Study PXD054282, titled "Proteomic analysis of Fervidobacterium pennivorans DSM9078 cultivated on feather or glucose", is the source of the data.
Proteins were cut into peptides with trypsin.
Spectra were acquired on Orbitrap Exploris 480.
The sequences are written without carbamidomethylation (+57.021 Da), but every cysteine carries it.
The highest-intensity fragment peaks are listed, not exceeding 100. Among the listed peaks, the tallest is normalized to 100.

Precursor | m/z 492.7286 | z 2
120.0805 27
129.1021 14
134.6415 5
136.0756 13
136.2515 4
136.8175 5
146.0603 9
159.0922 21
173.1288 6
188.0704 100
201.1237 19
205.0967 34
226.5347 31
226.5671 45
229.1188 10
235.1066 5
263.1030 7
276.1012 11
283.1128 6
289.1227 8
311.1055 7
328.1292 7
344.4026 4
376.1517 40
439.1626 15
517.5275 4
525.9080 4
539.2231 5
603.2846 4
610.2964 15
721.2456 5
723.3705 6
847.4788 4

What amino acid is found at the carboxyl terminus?
W (tryptophan).

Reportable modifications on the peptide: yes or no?
Yes, list oxidation on M3.

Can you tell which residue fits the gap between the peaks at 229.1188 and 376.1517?
The peaks are 147.0329 apart, matching methionine (M) with oxidation with residue mass 147.0354.

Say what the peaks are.
205.0967 = y1+ | 229.1188 = b2+ | 376.1517 = b3+ | 539.2231 = b4+ | 201.1237 = a2+ | 439.1626 = internal M[+15.9949]YQ | 136.0756 = imm(Y) | 159.0922 = imm(W)

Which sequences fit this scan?
1) DIM[+15.9949]YQIW | good

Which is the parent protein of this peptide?
Maltose-binding periplasmic protein (Ferpe_0984, H9UC51), residues 309 to 315.